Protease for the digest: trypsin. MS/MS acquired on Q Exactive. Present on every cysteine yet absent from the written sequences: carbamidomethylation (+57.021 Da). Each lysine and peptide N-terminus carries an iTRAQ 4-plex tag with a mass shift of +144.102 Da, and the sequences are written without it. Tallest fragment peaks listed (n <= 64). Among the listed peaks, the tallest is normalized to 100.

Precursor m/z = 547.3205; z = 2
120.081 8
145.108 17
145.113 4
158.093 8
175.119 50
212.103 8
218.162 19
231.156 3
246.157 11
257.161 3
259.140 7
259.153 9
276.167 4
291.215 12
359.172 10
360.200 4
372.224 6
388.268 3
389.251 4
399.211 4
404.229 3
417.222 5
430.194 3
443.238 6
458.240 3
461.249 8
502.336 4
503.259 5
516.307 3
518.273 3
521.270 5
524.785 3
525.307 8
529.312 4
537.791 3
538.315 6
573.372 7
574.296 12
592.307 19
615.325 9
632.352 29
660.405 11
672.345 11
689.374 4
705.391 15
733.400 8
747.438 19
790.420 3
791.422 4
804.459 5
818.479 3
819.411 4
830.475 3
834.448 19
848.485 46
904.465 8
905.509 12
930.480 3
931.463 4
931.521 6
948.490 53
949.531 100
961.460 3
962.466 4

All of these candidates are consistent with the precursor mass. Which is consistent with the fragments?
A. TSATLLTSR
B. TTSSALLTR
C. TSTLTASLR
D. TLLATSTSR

Option B: TTSSALLTR. The number of matched b and y ions is 4 for A, 13 for B, 4 for C and 3 for D.

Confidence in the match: 0.99
Explained peaks:
145.108 → whole tag
158.093 → y1-NH3
175.119 → y1
218.162 → a1
246.157 → b1
259.140 → y2-NH3
276.167 → y2
372.224 → y3-NH3
389.251 → y3
502.336 → y4
503.259 → b4-H2O
521.270 → b4
538.315 → p-H2O^2
573.372 → y5
574.296 → b5-H2O
592.307 → b5
660.405 → y6
705.391 → b6
747.438 → y7
818.479 → b7
830.475 → y8-H2O
848.485 → y8